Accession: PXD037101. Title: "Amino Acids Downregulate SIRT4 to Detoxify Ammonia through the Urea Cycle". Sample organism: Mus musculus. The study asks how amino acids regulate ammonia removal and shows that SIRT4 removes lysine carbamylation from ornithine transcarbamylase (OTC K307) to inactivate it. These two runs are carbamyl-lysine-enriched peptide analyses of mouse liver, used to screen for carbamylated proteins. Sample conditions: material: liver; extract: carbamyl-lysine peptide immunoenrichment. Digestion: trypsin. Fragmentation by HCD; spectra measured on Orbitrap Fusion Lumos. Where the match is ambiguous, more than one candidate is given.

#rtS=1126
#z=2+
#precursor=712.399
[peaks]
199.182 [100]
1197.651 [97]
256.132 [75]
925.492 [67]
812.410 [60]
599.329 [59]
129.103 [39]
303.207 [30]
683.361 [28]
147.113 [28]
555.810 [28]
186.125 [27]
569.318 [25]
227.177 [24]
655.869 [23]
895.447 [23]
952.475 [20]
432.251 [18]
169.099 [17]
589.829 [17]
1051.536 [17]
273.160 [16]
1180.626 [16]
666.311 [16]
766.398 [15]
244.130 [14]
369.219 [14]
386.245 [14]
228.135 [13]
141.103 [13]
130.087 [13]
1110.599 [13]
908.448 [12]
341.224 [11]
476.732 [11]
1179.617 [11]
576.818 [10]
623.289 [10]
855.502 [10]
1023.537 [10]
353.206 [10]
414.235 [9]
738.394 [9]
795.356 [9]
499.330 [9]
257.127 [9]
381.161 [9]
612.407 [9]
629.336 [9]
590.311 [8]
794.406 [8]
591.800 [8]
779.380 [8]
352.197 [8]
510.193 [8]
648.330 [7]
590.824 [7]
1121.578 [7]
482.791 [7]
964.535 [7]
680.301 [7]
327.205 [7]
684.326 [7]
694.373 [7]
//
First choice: IISK[Carbamidomethyl]IENHEGVK (prob. 0.90)
Monoisotopic mass: 1422.7831 Da | Intensity explained: 64% | Backbone bonds with an ion: 11 of 11 | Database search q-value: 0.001 | Source protein: Pyruvate kinase PKLR (Pklr, P53657) | Protein positions: 310-321 | Protein's organism: Mus musculus | Neutral mass: 1422.783 Da | Stretches of unproven order: none
Explained peaks: y1-H2O (129.103); y1-NH3 (130.087); y1 (147.113); a2 (199.182); b2 (227.177); y3 (303.207); internal ISK[Carbamidomethyl] (386.245); y4-H2O (414.235); y4 (432.251); b4 (499.330); y9++ (555.810); y5 (569.318); b10++ (589.829); y10-H2O++ (590.311); y10++ (599.329); b5 (612.407); y11++ (655.869); y6-NH3 (666.311); y6 (683.361); y7-NH3 (795.356); y7 (812.410); b7 (855.502); y8-NH3 (908.448); y8 (925.492); y9 (1110.599); b9 (1121.578); y10-H2O (1179.617); y10-NH3 (1180.626); y10 (1197.651)